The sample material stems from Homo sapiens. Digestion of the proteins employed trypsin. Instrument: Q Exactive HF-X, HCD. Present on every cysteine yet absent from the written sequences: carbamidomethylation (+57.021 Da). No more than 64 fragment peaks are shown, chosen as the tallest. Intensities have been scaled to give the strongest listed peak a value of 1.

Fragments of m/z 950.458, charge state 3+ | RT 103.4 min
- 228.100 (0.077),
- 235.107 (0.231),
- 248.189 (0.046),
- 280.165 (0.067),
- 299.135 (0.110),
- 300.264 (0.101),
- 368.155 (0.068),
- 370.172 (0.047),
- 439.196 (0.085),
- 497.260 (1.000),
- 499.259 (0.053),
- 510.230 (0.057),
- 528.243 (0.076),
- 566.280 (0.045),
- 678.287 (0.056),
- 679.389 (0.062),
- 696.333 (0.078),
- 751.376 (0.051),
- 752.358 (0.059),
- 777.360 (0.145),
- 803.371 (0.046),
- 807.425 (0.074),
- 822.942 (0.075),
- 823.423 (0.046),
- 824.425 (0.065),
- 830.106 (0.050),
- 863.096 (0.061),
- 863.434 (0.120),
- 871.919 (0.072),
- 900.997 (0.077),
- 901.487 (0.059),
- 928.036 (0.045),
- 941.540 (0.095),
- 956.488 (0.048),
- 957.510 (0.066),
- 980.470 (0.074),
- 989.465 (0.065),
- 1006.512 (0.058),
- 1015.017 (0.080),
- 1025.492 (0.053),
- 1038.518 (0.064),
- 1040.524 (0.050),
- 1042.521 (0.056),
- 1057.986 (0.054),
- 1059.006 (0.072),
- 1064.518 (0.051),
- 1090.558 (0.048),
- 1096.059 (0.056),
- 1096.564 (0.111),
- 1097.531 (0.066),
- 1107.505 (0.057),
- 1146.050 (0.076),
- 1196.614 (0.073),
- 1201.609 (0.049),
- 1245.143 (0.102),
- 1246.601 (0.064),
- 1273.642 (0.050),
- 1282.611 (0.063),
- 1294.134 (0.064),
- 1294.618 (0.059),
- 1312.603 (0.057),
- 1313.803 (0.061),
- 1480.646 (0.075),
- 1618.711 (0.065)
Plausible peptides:
1) DFPSLYDLGVHQYSHSLLPQHS[+79.9663]PK[+4.0251] (confidence 90%)
Formula: C127H182[2H]4N33O40P
Theoretical neutral mass: 2848.3524 Da
Protein: Zinc finger protein 341 (ZNF341, Q9BYN7)
Taxon: Homo sapiens
Neutral mass: 2848.352 Da
Ion assignments: a2 at 235.107, y2 at 248.189, y6-98 at 679.389, y6 at 777.360, b14-17(2+) at 803.371, y22(3+) at 863.096, y22(3+) iso1 at 863.434, y14(2+) at 871.919, y17-98(2+) at 957.510, b17(2+) at 980.470, y17(2+) at 1006.512, y9 at 1090.558, y19-98(2+) at 1096.564, y21-98(2+) at 1196.614, y22-98(2+) at 1245.143, y22(2+) at 1294.134